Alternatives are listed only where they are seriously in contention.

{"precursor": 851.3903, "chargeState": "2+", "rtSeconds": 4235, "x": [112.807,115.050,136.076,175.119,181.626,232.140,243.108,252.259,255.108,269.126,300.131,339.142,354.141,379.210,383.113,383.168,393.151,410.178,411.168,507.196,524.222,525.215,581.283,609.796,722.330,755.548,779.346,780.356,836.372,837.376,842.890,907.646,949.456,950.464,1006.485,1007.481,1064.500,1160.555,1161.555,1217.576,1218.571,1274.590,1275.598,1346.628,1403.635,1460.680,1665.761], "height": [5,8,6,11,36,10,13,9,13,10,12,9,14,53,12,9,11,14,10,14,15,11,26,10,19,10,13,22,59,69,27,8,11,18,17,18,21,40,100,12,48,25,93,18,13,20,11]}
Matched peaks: y8 836.372; y3 379.210; y12 1160.555; prec-17(2+) 842.890; y14 1274.590; y6 722.330; y10 13C 1007.481; y10 1006.485; b8-18 524.222; b6-18 410.178; y7 779.346; b3 243.108; y13 1217.576; b4 300.131; y1 175.119; y9 949.456; y2 232.140; internal GGPG 269.126; b6-17 411.168; b5-18 339.142; b2 115.050
Best match: GGQGGAGGPGGLGGPMDFGR
Estimated confidence: confident
Mass error: -1.7 ppm
Intensity explained: 39%
Bonds covered: 14 of 19
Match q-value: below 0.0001
Neutral mass: 1700.766 Da
Order not fixed by the main ion series: G5-A6, P9-G10, P15-D17

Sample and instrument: The sample comes from Arabidopsis thaliana. Sample details: genotype: DCS1 overexpression (YFP tag); treatment: immunoprecipitation bait DCS1 (YFP tag). The peptides result from digestion with trypsin. Instrument and fragmentation method: Orbitrap Fusion, HCD.